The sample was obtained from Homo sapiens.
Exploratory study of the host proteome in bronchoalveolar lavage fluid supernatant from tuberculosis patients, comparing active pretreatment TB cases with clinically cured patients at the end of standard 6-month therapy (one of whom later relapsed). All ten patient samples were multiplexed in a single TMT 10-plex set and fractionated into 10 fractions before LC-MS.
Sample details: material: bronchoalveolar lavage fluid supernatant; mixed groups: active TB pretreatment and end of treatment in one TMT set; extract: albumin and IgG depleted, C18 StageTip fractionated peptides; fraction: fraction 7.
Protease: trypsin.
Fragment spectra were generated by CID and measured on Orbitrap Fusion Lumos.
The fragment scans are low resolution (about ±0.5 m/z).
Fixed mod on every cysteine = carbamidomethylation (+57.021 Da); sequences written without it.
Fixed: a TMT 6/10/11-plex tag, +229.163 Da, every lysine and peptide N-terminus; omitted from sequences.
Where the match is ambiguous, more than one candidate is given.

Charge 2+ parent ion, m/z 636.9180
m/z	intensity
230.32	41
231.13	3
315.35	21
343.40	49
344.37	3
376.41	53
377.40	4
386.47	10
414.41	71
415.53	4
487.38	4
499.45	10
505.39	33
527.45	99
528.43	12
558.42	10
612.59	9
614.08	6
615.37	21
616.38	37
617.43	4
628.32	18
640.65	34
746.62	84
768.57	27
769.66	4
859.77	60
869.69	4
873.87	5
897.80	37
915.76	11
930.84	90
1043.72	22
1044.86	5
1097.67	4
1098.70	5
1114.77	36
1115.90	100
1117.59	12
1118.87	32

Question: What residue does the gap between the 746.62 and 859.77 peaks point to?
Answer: The peaks are 113.15 apart, matching leucine or isoleucine (L/I) with residue mass 113.08.

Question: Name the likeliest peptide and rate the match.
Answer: LALIQEK - 99%

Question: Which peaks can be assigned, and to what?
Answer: 315.35 [a1] | 343.40 [b1] | 376.41 [y1] | 377.40 [y1 isotope] | 386.47 [a2] | 414.41 [b2] | 415.53 [b2 isotope] | 487.38 [y2-H2O] | 499.45 [a3] | 505.39 [y2] | 527.45 [b3] | 528.43 [b3 isotope] | 612.59 [a4] | 615.37 [y3-H2O] | 628.32 [precursor-H2O++] | 640.65 [b4] | 746.62 [y4] | 768.57 [b5] | 769.66 [b5 isotope] | 859.77 [y5] | 869.69 [a6] | 897.80 [b6] | 930.84 [y6]

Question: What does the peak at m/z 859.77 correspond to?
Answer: The peak at m/z 859.77 comes from y5, that is, the last 5 residues (LIQEK), charge 1+.